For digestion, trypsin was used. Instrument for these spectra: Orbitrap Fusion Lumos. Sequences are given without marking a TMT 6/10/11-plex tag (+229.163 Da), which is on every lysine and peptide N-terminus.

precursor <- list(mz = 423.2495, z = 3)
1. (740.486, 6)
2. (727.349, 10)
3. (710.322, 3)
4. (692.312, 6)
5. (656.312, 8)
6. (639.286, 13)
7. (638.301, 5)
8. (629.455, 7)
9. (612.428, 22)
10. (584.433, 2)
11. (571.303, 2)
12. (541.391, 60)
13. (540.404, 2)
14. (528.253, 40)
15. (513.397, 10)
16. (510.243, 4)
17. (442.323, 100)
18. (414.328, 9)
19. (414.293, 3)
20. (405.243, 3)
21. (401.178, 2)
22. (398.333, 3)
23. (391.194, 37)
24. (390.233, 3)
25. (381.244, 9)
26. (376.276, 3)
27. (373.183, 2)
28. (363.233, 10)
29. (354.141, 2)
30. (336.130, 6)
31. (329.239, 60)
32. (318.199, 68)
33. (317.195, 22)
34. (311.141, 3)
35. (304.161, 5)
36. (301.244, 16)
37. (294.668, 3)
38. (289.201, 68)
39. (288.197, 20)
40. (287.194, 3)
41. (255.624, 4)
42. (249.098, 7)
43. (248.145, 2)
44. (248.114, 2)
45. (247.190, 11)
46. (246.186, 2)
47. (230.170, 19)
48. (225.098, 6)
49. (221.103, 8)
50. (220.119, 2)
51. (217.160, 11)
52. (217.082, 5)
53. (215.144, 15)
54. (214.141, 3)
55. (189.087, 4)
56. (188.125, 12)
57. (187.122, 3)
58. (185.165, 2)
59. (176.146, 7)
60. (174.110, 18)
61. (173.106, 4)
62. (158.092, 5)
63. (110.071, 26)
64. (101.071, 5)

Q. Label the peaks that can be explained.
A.
442.323 b2
541.391 b3
329.239 b1
528.253 y4
391.194 y3
110.071 immonium H
612.428 b4
230.170 tag ion
301.244 a1
639.286 y5-NH3
727.349 y6
513.397 a3
414.328 a2
656.312 y5
225.098 internal-HS
740.486 b5
336.130 internal-HSE-H2O
304.161 y2
638.301 y5-H2O
217.082 internal-SE
158.092 y1-NH3
101.071 immonium Q
255.624 y4-H2O++
510.243 y4-H2O
189.087 internal-SE-CO
710.322 y6-NH3
354.141 internal-HSE
373.183 y3-H2O
584.433 a4

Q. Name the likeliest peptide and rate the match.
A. VLVAQHSER 0.99

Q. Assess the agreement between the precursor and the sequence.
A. The calculated m/z is 423.2489, so the error is +1.5 ppm.

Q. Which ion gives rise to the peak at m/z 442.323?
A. What appears at m/z 442.323 is b2, namely the first 2 residues (VL), charge 1+.

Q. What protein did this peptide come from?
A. Extended synaptotagmin-1 (A0A8C0NRB9), residues 1014 to 1022 (not unique: other genes encoding it, 2).